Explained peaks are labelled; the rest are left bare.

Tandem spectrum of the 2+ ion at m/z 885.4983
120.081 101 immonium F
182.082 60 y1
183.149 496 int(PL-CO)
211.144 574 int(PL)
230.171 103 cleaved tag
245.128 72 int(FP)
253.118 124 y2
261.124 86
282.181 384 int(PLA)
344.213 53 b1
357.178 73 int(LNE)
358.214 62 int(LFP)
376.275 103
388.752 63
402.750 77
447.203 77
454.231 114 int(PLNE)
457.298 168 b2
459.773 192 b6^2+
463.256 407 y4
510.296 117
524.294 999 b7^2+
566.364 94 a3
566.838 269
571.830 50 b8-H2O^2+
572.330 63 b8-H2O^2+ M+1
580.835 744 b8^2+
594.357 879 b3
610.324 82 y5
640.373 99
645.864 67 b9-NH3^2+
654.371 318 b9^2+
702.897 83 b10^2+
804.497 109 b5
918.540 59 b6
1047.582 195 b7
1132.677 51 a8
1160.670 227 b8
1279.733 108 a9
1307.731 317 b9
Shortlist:
- [TMT6plex]-NLHPLNELFPLAY (confidence 99%)
Monoisotopic mass: 1768.9715 Da; Error: +6.0 ppm; Matched intensity: 89%; Residues whose order the peaks leave open: P4-L5

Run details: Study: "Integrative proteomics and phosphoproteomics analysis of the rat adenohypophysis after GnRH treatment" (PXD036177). Sample organism: Rattus norvegicus. Digest: trypsin. The instrument was Q Exactive HF, and the fragmentation method was HCD.